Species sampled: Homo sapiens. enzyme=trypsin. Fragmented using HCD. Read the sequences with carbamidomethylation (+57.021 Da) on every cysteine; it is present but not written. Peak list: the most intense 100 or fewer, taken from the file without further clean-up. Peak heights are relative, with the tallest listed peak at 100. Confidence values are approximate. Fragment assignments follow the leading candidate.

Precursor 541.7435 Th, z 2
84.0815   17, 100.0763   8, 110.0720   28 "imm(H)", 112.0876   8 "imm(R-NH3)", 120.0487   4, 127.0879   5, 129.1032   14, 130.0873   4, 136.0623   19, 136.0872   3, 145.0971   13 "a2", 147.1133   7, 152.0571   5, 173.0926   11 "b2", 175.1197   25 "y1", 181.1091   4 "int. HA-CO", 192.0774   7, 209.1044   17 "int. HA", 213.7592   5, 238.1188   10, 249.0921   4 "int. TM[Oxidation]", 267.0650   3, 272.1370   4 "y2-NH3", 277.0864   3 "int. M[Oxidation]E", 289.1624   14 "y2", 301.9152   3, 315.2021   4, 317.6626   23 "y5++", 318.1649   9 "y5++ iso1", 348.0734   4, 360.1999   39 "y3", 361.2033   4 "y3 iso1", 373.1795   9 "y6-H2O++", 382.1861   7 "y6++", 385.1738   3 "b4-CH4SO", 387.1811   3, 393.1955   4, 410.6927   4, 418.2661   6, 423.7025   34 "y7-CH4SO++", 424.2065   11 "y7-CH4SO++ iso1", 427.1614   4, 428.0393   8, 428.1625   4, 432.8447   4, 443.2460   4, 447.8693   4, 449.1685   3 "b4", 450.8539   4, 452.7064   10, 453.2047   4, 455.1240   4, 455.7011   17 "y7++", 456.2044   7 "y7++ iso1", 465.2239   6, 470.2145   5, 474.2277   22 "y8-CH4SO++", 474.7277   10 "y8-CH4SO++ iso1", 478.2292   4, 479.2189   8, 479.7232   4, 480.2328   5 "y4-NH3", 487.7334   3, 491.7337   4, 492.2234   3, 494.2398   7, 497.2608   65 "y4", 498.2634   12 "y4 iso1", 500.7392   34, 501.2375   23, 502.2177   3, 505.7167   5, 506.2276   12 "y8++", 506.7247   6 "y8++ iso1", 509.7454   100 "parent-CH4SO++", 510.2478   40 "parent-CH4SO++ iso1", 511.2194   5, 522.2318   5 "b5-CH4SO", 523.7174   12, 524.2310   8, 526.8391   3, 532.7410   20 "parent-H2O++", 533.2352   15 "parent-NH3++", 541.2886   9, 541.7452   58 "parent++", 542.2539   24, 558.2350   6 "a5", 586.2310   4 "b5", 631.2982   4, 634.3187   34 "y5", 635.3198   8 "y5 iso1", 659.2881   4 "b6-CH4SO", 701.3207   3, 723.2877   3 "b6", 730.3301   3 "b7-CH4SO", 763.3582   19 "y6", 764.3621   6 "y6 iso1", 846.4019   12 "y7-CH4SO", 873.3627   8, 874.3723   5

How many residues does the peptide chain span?
9 residues.

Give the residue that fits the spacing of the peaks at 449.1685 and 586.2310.
The gap is 137.0625, which matches histidine (H), residue mass 137.0589.

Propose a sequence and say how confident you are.
ATM[Oxidation]EHHANR
Confidence: 0.99
Alternative assignments: none

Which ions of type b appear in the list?
b2, b4, b5 and b6.